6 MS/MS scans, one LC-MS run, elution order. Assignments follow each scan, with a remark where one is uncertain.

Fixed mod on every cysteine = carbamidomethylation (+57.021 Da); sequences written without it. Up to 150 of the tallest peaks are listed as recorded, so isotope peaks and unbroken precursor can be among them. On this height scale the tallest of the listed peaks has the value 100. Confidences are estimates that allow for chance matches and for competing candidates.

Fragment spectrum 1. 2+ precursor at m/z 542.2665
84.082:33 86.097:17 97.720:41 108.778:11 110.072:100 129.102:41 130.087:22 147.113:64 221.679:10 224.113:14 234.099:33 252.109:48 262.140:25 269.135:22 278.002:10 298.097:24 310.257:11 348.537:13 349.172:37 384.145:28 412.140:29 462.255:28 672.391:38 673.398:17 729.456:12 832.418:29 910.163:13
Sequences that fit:
1. GGHCPLLSDK, probability 0.99
Formula: C45H74N14O15S
Precursor error: +0.5 ppm
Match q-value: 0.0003
Observed mass: 1082.518 Da
Peaks accounted for: 84.082 immonium K-NH3, 86.097 immonium L/I, 110.072 immonium H, 129.102 y1-H2O, 130.087 y1-NH3, 147.113 y1, 224.113 a3, 234.099 b3-H2O, 252.109 b3, 262.140 y2, 298.097 internal-HC, 349.172 y3, 384.145 a4, 412.140 b4, 462.255 y4, 672.391 y6, 673.398 y6 13C, 832.418 y7

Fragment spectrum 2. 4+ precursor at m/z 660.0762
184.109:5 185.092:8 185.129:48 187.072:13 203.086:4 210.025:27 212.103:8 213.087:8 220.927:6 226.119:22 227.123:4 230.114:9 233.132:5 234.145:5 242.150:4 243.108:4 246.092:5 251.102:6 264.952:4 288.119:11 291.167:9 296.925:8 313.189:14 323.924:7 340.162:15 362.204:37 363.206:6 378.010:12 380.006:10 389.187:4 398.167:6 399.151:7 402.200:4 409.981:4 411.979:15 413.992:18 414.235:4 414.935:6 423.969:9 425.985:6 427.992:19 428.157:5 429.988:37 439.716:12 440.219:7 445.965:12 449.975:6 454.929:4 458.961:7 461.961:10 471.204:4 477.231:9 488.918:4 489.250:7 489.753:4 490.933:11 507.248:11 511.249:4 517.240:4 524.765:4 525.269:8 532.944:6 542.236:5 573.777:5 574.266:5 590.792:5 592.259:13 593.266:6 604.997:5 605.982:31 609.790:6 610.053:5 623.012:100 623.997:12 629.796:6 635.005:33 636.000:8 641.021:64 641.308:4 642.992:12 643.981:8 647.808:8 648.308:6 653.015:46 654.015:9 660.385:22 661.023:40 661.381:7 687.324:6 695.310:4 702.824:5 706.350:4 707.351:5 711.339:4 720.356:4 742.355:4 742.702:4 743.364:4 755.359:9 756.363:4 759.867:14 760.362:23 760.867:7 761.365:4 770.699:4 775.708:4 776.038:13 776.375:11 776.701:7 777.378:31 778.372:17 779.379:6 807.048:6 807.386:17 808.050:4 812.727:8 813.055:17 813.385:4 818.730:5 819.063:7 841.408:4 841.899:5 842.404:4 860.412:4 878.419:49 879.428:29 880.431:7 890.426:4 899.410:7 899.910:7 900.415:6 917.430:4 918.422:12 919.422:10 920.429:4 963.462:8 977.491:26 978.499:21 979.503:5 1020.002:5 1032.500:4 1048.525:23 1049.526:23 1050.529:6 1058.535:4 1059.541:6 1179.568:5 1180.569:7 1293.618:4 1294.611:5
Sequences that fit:
1. ALQTGELKDYPQNMAVTGKDDAGSK, probability 0.99
Formula: C111H181N31O41S
Precursor error: +0.2 ppm
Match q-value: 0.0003
Observed mass: 2636.276 Da
Peaks accounted for: 185.129 b2, 230.114 y5-H2O²⁺, 234.145 y2, 288.119 y6-NH3²⁺, 291.167 y3, 313.189 b3, 340.162 internal-PQN, 362.204 y4, 363.206 y4 13C, 389.187 y8²⁺, 402.200 internal-TGKD, 414.235 b4, 439.716 y9²⁺, 440.219 y9²⁺ 13C, 471.204 internal-PQNM, 477.231 y5, 489.250 y10²⁺, 489.753 y10²⁺ 13C, 524.765 y11²⁺, 592.259 y6, 593.266 y6 13C, 641.308 internal-PQNMAV, 702.824 y14-NH3²⁺, 711.339 y14²⁺, 720.356 y7, 759.867 y15²⁺, 760.362 y15²⁺ 13C, 760.867 y15²⁺ 13C2, 761.365 y15²⁺ 13C3, 775.708 y22³⁺, 777.378 y8, 841.408 y16²⁺, 860.412 y9-H2O, 878.419 y9, 879.428 y9 13C, 880.431 y9 13C2, 977.491 y10, 978.499 y10 13C, 979.503 y10 13C2, 1048.525 y11, 1049.526 y11 13C, 1050.529 y11 13C2, 1179.568 y12, 1180.569 y12 13C, 1293.618 y13, 1294.611 y13 13C

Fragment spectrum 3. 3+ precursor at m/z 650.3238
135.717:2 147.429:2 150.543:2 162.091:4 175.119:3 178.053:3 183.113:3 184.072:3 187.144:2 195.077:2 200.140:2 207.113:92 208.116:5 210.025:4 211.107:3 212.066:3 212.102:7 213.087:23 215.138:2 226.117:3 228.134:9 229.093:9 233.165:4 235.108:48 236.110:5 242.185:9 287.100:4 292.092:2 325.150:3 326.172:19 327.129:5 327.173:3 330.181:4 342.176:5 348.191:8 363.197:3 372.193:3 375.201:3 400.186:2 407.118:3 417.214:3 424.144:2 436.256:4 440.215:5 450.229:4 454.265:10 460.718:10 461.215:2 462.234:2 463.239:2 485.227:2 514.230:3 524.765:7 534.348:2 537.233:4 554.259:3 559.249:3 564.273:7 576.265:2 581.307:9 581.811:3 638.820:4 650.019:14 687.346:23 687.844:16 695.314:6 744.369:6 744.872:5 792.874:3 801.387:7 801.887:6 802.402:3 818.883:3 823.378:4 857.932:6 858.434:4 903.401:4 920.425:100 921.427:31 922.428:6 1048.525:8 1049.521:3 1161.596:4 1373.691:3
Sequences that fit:
1. SFLNNPDLKPQMNSSTR, probability 0.99
Formula: C82H133N25O28S
Precursor error: +1.2 ppm
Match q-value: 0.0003
Observed mass: 1947.950 Da
Peaks accounted for: 175.119 y1, 200.140 internal-LN-CO, 207.113 a2, 208.116 a2 13C, 212.102 internal-NP, 213.087 internal-PD, 226.117 internal-PQ, 228.134 internal-LN, 229.093 internal-NN, 235.108 b2, 236.110 b2 13C, 242.185 internal-LK, 326.172 internal-PDL, 327.129 internal-NPD, 327.173 internal-PDL 13C, 330.181 b3-H2O, 342.176 internal-LNN, 348.191 b3, 363.197 y3, 375.201 internal-FLN, 440.215 internal-NPDL, 450.229 y4, 454.265 internal-PDLK, 460.718 y8²⁺, 461.215 y8²⁺ 13C, 462.234 b4, 524.765 y9²⁺, 559.249 b5-NH3, 564.273 y5, 581.307 y10²⁺, 581.811 y10²⁺ 13C, 638.820 y11²⁺, 687.346 y12²⁺, 687.844 y12²⁺ 13C, 695.314 y6, 744.369 y13²⁺, 744.872 y13²⁺ 13C, 792.874 y14-NH3²⁺, 801.387 y14²⁺, 801.887 y14²⁺ 13C, 823.378 y7, 857.932 y15²⁺, 858.434 y15²⁺ 13C, 903.401 y8-NH3, 920.425 y8, 921.427 y8 13C, 922.428 y8 13C2, 1048.525 y9, 1049.521 y9 13C, 1161.596 y10, 1373.691 y12

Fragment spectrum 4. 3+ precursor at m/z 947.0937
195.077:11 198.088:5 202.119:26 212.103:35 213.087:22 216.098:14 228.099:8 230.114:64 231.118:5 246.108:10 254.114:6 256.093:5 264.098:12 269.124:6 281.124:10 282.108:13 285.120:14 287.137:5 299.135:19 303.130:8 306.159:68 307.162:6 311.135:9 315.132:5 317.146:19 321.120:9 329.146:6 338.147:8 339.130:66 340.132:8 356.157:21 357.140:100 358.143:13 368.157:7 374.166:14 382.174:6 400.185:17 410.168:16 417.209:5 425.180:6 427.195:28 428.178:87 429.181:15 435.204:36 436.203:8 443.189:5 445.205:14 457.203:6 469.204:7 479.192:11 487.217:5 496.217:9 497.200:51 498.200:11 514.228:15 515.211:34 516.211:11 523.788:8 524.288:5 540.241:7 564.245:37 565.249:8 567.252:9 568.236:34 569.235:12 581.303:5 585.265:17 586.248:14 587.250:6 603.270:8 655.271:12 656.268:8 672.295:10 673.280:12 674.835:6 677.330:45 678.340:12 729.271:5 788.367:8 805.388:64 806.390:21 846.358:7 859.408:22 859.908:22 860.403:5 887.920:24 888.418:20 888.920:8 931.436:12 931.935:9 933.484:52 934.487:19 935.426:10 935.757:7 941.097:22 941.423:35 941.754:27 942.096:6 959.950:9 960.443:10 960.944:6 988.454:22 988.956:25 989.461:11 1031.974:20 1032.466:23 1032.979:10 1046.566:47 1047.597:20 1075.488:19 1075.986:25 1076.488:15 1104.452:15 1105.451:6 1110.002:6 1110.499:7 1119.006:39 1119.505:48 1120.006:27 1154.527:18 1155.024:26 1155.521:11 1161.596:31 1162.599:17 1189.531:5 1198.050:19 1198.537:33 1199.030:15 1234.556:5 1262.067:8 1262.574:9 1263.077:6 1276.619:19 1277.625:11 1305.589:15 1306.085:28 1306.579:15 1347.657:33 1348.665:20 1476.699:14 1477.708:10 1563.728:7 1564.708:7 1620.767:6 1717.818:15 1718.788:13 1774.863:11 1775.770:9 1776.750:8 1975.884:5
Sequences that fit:
1. QTSGASASSSGGSGPGSEADDIKQLEEMR, probability 0.99
Formula: C111H183N35O50S
Precursor error: +0.7 ppm
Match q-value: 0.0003
Observed mass: 2838.259 Da
Peaks accounted for: 198.088 internal-SGA-H2O, 202.119 a2, 212.103 b2-H2O, 213.087 b2-NH3, 216.098 internal-SGA, 228.099 internal-TSG-H2O, 230.114 b2, 231.118 b2 13C, 246.108 internal-TSG, 287.137 internal-GASA, 299.135 b3-H2O, 303.130 internal-SGAS, 306.159 y2, 307.162 y2 13C, 317.146 b3, 356.157 b4-H2O, 357.140 b4-NH3, 358.143 b4-NH3 13C, 374.166 b4, 417.209 a5, 427.195 b5-H2O, 428.178 b5-NH3, 429.181 b5-NH3 13C, 435.204 y3, 436.203 y3 13C, 445.205 b5, 514.228 b6-H2O, 515.211 b6-NH3, 516.211 b6-NH3 13C, 523.788 y8²⁺, 524.288 y8²⁺ 13C, 564.245 y4, 565.249 y4 13C, 581.303 y9²⁺, 585.265 b7-H2O, 586.248 b7-NH3, 587.250 b7-NH3 13C, 603.270 b7, 672.295 b8-H2O, 673.280 b8-NH3, 677.330 y5, 788.367 y6-NH3, 805.388 y6, 806.390 y6 13C, 846.358 b10-H2O, 859.408 y15²⁺, 859.908 y15²⁺ 13C, 860.403 y15²⁺ 13C2, 887.920 y16²⁺, 888.418 y16²⁺ 13C, 888.920 y16²⁺ 13C2, 931.436 y17²⁺, 931.935 y17²⁺ 13C, 933.484 y7, 934.487 y7 13C, 941.097 prec-H2O³⁺, 941.423 prec-H2O³⁺ 13C, 941.754 prec-H2O³⁺ 13C2, 942.096 prec-H2O³⁺ 13C3, 959.950 y18²⁺, 960.443 y18²⁺ 13C, 960.944 y18²⁺ 13C2, 988.454 y19²⁺, 988.956 y19²⁺ 13C, 989.461 y19²⁺ 13C2, 1031.974 y20²⁺, 1046.566 y8, 1075.488 y21²⁺, 1075.986 y21²⁺ 13C, 1076.488 y21²⁺ 13C2, 1104.452 b14-H2O, 1105.451 b14-H2O 13C, 1110.002 y22-H2O²⁺, 1110.499 y22-H2O²⁺ 13C, 1119.006 y22²⁺, 1119.505 y22²⁺ 13C, 1120.006 y22²⁺ 13C2, 1154.527 y23²⁺, 1155.024 y23²⁺ 13C, 1155.521 y23²⁺ 13C2, 1161.596 y9, 1162.599 y9 13C, 1189.531 y24-NH3²⁺, 1198.050 y24²⁺, 1262.067 y26²⁺, 1262.574 y26²⁺ 13C, 1263.077 y26²⁺ 13C2, 1276.619 y10, 1277.625 y10 13C, 1305.589 y27²⁺, 1306.085 y27²⁺ 13C, 1306.579 y27²⁺ 13C2, 1347.657 y11, 1348.665 y11 13C, 1476.699 y12, 1477.708 y12 13C, 1563.728 y13, 1620.767 y14, 1717.818 y15, 1975.884 y19

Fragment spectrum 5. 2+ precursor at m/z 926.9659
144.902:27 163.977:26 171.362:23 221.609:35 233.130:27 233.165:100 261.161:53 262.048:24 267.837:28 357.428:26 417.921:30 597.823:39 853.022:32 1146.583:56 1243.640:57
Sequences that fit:
1. FLFDSPPAAYRDTPAGK, probability 0.60
2. another sequence or form, probability 0.40
Observed mass: 1851.917 Da
Peaks accounted for: 233.165 a2, 261.161 b2, 1146.583 y11, 1243.640 y12

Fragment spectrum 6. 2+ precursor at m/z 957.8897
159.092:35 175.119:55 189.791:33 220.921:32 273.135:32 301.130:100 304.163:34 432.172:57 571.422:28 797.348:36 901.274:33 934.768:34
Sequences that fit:
1. NWMWYDADDEREER, probability 0.90
Formula: C82H111N23O29S
Precursor error: +0.5 ppm
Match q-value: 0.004
Observed mass: 1913.765 Da
Peaks accounted for: 159.092 immonium W, 175.119 y1, 273.135 a2, 301.130 b2, 304.163 y2, 432.172 b3

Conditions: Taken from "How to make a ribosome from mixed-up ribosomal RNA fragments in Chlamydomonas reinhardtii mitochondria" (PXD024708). organism=Chlamydomonas reinhardtii. Cleaved with trypsin. For these measurements the instrument was Q Exactive.